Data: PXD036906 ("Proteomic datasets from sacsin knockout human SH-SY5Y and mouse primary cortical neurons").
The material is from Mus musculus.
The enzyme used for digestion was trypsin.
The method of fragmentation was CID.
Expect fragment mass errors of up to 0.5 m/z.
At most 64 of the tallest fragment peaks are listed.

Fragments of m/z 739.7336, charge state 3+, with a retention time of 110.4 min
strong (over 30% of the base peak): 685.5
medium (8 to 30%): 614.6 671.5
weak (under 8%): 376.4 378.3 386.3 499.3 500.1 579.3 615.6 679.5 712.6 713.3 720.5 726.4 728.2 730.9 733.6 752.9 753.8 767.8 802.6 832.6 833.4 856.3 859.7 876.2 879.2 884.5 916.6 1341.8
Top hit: [+229.1629]-GLTVQQWDAIYVDLPNR (confidence 90%)
Mods: a TMT 6/10/11-plex tag on the N-terminus | Calculated monoisotopic mass: 2216.1793 Da | Mass error: -0.1 ppm | Matched intensity: 29% | Bond coverage: 6 of 16 | Source protein: Phosphoacetylglucosamine mutase (Pgm3, Q9CYR6) | Residues: 434-450 | Organism: Mus musculus | Residues whose order the peaks leave open: G1-A9, P15-R17
Ions assigned: 386.3 (y3+), 499.3 (y4+), 500.1 (y4+ iso1), 614.6 (b9++), 671.5 (b10++), 752.9 (b11++), 802.6 (b12++), 859.7 (b13++), 876.2 (y7+), 916.6 (b14++)